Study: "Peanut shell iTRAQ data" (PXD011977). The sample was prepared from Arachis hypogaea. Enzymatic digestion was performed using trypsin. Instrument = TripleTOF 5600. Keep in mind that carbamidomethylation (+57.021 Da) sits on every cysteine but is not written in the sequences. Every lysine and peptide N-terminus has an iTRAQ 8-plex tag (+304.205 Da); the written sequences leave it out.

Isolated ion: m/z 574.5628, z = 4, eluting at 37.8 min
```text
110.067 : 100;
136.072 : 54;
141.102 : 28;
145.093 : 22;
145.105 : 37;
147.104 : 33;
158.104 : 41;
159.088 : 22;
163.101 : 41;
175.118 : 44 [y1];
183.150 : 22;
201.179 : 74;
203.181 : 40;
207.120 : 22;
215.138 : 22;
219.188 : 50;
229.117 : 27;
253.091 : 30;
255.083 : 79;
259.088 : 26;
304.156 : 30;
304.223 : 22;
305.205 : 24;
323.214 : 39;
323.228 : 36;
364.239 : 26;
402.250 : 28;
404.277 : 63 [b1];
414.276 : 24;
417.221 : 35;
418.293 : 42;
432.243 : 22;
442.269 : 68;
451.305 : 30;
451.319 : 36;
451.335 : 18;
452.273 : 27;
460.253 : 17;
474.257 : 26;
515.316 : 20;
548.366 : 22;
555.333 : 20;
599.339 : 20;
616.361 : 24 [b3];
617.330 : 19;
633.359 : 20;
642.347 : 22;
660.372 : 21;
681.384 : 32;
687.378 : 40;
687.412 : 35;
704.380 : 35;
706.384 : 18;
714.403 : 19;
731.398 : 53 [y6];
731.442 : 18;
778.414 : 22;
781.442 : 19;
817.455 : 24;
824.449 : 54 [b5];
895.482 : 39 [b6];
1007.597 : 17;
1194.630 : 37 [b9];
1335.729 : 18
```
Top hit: VPN(+0.98)AHAIADAAVESEINLR - likely, 80%; else other - unlikely, 20%
Neutral mass: 2294.222 Da